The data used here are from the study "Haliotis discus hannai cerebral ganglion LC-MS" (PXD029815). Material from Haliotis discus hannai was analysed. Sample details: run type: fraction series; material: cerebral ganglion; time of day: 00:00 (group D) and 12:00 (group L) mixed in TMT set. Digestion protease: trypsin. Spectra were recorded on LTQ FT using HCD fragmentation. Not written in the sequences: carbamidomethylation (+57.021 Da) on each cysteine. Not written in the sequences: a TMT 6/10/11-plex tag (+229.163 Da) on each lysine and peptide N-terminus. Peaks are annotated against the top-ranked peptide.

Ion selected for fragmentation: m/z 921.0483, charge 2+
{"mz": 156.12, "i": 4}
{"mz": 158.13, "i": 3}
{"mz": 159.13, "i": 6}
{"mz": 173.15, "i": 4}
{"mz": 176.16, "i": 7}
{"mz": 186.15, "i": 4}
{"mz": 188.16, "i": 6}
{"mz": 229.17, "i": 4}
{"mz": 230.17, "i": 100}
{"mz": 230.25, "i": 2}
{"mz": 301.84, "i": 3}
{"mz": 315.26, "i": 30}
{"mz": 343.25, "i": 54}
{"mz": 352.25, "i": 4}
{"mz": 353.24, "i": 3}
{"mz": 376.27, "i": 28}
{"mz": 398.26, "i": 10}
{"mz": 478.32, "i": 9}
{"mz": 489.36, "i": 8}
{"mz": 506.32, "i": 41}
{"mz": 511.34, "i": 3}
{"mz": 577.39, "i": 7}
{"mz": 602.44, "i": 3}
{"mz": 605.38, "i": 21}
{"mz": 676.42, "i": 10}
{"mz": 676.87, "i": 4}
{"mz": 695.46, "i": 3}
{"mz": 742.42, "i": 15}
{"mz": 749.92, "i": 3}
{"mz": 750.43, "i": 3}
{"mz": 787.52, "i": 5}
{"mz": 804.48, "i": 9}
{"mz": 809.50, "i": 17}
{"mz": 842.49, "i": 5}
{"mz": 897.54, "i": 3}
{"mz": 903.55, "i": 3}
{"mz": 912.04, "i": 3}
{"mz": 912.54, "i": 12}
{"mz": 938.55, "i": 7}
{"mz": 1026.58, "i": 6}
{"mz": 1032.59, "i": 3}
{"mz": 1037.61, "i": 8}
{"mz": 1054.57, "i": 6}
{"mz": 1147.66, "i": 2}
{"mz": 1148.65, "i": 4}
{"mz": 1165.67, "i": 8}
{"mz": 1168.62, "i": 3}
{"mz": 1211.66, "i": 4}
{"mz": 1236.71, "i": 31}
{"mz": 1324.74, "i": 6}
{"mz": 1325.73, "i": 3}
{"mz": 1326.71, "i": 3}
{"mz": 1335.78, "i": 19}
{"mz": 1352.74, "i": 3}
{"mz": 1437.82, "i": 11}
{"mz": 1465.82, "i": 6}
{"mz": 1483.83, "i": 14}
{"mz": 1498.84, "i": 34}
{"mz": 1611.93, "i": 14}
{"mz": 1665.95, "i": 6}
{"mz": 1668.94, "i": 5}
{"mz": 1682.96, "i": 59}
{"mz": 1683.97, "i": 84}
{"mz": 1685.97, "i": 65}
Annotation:
m/z 376.27: y1 +K
m/z 489.36: y2 +L
m/z 602.44: y3 +L
m/z 787.52: y5 +NA
m/z 938.55: y6 +E(na)
m/z 1037.61: y7 +V
m/z 1165.67: y8 +Q
m/z 1236.71: y9 +A
m/z 1335.78: y10 +V
m/z 1498.84: y11 +Y
m/z 749.92: y11²⁺
m/z 343.25: b1 +L
m/z 506.32: b2 +Y
m/z 605.38: b3 +V
m/z 676.42: b4 +A
m/z 804.48: b5 +Q
m/z 903.55: b6 +V
m/z 1054.57: b7 +E(na)
m/z 1168.62: b8 +N
m/z 1352.74: b10 +AL
m/z 1465.82: b11 +L
m/z 1147.66: y8-H2O
m/z 1148.65: y8-NH3
m/z 315.26: a1
m/z 478.32: a2
m/z 577.39: a3
m/z 1026.58: a7
m/z 1324.74: a10
m/z 1437.82: a11
m/z 912.04: prec-H2O²⁺
m/z 912.54: prec-NH3²⁺
m/z 230.17: tag ion
m/z 750.43: y11²⁺ 13C
Peptide call: LYVAQVENALLK with a sodium ion in place of a proton (+21.982 Da); the site is not settled
How sure: probable